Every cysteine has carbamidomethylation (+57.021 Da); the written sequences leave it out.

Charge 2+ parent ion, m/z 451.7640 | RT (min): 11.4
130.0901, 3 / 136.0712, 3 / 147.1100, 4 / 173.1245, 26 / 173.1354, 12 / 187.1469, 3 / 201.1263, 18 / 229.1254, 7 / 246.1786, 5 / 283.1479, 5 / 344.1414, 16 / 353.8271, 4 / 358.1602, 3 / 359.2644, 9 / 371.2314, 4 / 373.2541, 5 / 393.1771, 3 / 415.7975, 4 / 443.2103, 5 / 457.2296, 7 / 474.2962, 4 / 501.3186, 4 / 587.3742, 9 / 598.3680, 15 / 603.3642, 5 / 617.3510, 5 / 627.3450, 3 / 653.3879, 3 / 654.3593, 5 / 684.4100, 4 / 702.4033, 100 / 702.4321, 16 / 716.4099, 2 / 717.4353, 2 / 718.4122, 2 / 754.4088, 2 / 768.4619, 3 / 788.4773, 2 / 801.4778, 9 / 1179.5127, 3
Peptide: TVDIDIVK 99%
PTMs: none
Molecular formula: C40H71N9O14
Precursor mass error: +1.5 ppm
Bond coverage: 7 of 7
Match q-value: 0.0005
Measured neutral mass: 901.513 Da
Annotation: 147.1100 [y1] | 246.1786 [y2] | 359.2644 [y3] | 474.2962 [y4] | 587.3742 [y5] | 702.4033 [y6] | 801.4778 [y7] | 201.1263 [b2] | 443.2103 [int. VDID] | 457.2296 [int. DIDI]

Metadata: The biological material was derived from Pseudomonas syringae. Sample conditions: material: culture supernatant (secretome); medium: hrp-inducing minimal medium (HIM). Digestion enzyme: trypsin. Measured on TripleTOF 5600.